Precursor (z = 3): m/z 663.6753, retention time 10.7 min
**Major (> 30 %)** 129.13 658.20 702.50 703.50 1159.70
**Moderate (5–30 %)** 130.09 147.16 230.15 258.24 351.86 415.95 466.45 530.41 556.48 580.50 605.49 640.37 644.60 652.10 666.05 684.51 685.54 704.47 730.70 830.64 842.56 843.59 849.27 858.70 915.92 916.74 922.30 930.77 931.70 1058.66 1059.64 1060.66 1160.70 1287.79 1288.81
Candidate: ASSQRPSQSETKPASATQK
Conf.: probable, 90%
PTMs: none; Molecular formula: C80H137N27O32; Theoretical neutral mass: 1987.9923 Da; Cleavages seen: 9 of 18; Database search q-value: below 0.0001; Order not shown by the fragments: S3-R5, P6-Q8, S9-E10, A14-Q18
Fragment ions: y1-H2O (129.13), y1 (147.16), y2-NH3 (258.24), y7^2 (351.86), y8^2 (415.95), y9^2 (466.45), b5 (530.41), b11^2 (580.50), y6 (605.49), y18^3 (640.37), b12^2 (644.60), y7 (702.50), y7 isotope (703.50), y14^2 (730.70), y8 (830.64), b8 (842.56), b17-H2O^2 (849.27), y17^2 (915.92), b18^2 (922.30), y9 (931.70), b10 (1058.66), b10 isotope (1059.64), b11 (1159.70), b11 isotope (1160.70), b12 (1287.79), b12 isotope (1288.81)

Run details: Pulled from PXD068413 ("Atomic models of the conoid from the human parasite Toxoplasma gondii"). Sample from Toxoplasma gondii. enzyme=trypsin. Spectrometer: Orbitrap Eclipse. Expect fragment mass errors of up to 0.5 m/z.